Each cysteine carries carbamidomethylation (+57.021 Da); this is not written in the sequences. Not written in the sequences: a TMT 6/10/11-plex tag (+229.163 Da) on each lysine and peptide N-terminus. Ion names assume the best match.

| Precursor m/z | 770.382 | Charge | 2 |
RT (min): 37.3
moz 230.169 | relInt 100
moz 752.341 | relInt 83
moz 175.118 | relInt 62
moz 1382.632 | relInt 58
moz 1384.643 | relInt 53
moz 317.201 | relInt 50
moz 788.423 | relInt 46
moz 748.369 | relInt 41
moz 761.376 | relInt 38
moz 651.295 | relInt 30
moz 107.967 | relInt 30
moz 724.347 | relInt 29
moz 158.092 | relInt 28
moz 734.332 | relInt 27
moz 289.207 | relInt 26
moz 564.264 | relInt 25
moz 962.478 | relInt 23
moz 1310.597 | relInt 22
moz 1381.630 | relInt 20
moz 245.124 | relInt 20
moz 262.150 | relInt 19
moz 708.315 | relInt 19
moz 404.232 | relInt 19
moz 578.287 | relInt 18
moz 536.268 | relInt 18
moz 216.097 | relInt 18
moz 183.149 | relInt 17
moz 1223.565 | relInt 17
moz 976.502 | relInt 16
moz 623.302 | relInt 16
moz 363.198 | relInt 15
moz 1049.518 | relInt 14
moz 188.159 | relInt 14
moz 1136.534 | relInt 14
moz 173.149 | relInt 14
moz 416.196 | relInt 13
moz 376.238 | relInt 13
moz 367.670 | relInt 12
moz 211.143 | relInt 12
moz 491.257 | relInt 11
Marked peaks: cleaved tag 230.169, b5 752.341, y1 175.118, b1 317.201, y7 788.423, p-H2O^2 761.376, b4 651.295, a5 724.347, y1-NH3 158.092, b5-H2O 734.332, a1 289.207, b3 564.264, b7 962.478, y2-NH3 245.124, y2 262.150, b2 404.232, y5 578.287, a3 536.268, int. SQ 216.097, int. PL-CO 183.149, y11 1223.565, y9 976.502, a4 623.302, y3 363.198, b8 1049.518, y10 1136.534, a2 376.238, int. PL 211.143, y4 491.257
Best candidate: SSCSTPLSQTSR (99%)
Molecular formula: C58[13C]4H107N18[15N]O24S; Matched intensity: 74%; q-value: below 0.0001; Observed mass: 1538.749 Da

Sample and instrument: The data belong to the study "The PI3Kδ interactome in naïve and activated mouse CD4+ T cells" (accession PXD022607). Sample organism: Mus musculus. Conditions of this sample: material: CD4+ T cell blasts; extract: streptavidin affinity purification; mixed: p110δ-AviTag vs control pull-down, unstimulated vs TCR-stimulated. enzyme=trypsin. Fragmentation by HCD; spectra measured on Q Exactive Plus.